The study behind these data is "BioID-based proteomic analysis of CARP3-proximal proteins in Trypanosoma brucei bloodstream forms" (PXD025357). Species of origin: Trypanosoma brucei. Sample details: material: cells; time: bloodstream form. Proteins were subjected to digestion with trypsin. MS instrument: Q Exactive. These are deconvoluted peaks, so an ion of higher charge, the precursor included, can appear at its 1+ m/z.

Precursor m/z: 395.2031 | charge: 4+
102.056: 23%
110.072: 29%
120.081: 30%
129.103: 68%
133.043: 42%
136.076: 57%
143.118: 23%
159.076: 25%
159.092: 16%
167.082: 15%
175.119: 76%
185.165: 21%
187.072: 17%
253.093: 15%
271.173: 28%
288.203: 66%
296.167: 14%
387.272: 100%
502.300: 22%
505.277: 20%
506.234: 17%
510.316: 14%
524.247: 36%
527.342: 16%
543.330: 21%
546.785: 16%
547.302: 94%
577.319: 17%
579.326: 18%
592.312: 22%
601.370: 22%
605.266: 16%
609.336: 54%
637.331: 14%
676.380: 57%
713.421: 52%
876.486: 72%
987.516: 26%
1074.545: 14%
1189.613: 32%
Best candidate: EMKPSEYWVRPR, probability 0.99
Modifications: none; Elemental formula: C71H108N20O19S; Monoisotopic mass: 1576.7820 Da; Precursor error: +0.8 ppm; Cleavages seen: 6 of 11; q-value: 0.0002; Taxon: Trypanosoma brucei; Order not shown by the fragments: E1-K3, S5-E6, V9-P11
Assignments:
y1: 175.119
y4: 527.342
y5: 713.421
y6: 876.486
y8(2+): 546.785
y9: 1189.613
y4-NH3: 510.316
y7-H2O: 987.516
y8-H2O: 1074.545
a1: 102.056
immonium Y: 136.076
immonium W: 159.092